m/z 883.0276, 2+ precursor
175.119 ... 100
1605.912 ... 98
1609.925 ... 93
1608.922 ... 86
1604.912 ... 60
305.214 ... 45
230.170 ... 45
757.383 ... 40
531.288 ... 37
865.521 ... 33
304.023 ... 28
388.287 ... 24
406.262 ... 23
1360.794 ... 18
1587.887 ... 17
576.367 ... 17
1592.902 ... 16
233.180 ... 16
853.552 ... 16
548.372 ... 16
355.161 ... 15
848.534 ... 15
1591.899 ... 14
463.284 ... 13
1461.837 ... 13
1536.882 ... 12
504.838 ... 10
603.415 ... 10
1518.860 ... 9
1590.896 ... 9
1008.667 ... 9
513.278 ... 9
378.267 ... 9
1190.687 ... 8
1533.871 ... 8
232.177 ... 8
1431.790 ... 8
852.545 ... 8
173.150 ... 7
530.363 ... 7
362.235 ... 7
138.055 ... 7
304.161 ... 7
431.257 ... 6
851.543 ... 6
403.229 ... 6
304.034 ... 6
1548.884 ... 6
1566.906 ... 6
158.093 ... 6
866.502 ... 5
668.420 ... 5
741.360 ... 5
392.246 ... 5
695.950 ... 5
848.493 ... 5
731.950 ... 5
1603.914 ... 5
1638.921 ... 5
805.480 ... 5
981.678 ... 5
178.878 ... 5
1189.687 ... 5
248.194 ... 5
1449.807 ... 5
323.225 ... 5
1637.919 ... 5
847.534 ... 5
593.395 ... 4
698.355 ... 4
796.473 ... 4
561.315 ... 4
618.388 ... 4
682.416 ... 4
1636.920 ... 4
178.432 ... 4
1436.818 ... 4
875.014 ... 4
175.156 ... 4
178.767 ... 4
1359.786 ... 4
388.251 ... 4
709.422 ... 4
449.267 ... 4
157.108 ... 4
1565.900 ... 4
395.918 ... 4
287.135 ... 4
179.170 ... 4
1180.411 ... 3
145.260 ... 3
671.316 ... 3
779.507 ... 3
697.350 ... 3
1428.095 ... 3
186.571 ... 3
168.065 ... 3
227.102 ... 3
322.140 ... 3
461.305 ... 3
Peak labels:
y1-H2O	157.108
y1-NH3	158.093
y1	175.119
y2-NH3	287.135
y2	304.161
whole tag	305.214
internal-PEQ	355.161
a1	378.267
y3	403.229
b1	406.262
b2	463.284
y4-H2O	513.278
y4	531.288
a3	548.372
b3	576.367
internal-GLK[+304.2071]	603.415
y6	757.383
b4	1008.667
y7	1189.687
y9	1359.786
Rank 1: [+304.2071]-TGLK[+304.2071]PEQVER (confident)
PTMs: a TMTpro tag on the N-terminus and a TMTpro tag on K4 | Monoisotopic mass: 1764.0391 Da | Intensity explained: 29% | Bond coverage: 8 of 9 | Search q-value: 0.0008 | Protein: Aspartate aminotransferase, mitochondrial (Got2, P00507) | Position in protein: 384-393 | Taxon: Rattus norvegicus | Observed mass: 1764.041 Da | Termini: one end was not made by the enzyme | Residues whose order the peaks leave open: P5-E6

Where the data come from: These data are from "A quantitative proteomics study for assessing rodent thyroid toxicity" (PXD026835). The biological source of the sample is Rattus norvegicus. Sample conditions: strain: Wistar (RjHan:WI), male; material: liver; fraction: 2. The digest was prepared with trypsin. Acquisition details: instrument Q Exactive HF, fragmentation HCD.